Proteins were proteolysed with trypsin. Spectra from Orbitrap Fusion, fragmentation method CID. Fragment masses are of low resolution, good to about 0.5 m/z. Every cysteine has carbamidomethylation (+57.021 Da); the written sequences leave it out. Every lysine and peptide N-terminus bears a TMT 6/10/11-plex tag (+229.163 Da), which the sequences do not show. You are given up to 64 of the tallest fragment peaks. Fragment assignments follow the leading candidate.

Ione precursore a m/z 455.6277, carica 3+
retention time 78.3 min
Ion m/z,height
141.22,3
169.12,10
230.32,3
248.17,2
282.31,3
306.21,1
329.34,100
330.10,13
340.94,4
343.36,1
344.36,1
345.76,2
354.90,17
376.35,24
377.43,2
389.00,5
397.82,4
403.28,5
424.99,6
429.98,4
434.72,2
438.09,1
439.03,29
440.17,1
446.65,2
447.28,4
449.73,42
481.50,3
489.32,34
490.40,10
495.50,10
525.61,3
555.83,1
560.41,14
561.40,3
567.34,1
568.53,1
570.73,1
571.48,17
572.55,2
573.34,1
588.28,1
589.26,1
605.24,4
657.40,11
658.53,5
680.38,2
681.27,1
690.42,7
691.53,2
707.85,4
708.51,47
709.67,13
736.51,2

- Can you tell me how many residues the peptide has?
  8 residues in total.

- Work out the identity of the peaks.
  376.35: y1, 489.32: y2, 560.41: y3, 657.40: y4, 329.34: y4^2+, 397.82: y5^2+, 571.48: b3, 708.51: b4, 354.90: b4^2+, 403.28: b5^2+, 439.03: b6^2+, 495.50: b7^2+, 690.42: b4-H2O, 449.73: precursor-H2O^3+, 377.43: y1 iso1, 490.40: y2 iso1, 561.40: y3 iso1, 572.55: b3 iso1, 658.53: y4 iso1, 691.53: b4-H2O iso1, 709.67: b4 iso1

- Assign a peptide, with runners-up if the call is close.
  LLDHPAIK - 99%